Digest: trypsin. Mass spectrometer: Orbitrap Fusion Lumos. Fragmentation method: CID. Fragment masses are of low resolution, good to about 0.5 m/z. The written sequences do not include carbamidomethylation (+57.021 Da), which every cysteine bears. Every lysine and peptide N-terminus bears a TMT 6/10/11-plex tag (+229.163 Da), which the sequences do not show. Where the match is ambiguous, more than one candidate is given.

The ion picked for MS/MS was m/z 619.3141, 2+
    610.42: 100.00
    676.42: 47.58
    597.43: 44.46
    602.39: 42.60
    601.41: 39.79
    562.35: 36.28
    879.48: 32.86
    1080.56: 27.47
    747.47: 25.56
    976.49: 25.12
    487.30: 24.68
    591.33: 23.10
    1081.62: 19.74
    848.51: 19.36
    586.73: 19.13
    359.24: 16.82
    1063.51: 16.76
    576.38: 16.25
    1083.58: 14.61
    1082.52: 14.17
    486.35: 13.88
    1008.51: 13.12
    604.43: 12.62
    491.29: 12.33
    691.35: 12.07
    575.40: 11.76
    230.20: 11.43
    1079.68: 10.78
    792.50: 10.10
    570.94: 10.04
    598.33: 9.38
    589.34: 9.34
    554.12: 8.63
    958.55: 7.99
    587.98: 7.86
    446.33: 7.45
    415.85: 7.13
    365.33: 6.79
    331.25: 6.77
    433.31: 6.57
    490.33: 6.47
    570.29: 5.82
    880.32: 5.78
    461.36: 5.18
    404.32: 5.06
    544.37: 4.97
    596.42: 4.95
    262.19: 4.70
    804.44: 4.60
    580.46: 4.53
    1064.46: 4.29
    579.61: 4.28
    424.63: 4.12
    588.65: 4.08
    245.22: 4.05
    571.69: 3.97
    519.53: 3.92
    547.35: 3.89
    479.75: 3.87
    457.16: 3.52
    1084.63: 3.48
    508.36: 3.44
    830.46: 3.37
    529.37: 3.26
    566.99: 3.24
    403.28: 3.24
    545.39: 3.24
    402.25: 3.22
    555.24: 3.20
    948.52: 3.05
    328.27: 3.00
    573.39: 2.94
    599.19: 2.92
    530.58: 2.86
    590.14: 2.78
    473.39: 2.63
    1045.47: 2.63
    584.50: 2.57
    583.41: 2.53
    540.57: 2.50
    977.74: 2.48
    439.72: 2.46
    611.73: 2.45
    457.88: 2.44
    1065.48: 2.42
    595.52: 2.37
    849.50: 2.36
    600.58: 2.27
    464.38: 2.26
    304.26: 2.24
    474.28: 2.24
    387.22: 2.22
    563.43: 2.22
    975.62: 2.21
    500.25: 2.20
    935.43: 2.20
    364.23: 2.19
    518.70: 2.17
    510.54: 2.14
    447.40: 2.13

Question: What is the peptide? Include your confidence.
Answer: ESTEATQSR
Posterior probability: 99%
Not ruled out: none found

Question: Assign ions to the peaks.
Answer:
610.42	p-H2O++
676.42	b_4
562.35	y_5
879.48	y_8
747.47	b_5
976.49	b_7
848.51	b_6
359.24	b_1
1063.51	b_8
491.29	y_4
691.35	y_6
792.50	y_7
958.55	b_7-H2O
446.33	b_2
331.25	a_1
880.32	y_8 isotope
544.37	y_5-H2O
262.19	y_2
1064.46	b_8 isotope
547.35	b_3
830.46	b_6-H2O
529.37	b_3-H2O
473.39	y_4-H2O
1045.47	b_8-H2O
849.50	b_6 isotope
563.43	y_5 isotope
447.40	b_2 isotope

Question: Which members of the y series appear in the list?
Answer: y2, y4, y5, y6, y7 and y8.

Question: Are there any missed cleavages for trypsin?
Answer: Zero.

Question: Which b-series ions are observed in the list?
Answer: b1, b2, b3, b4, b5, b6, b7 and b8.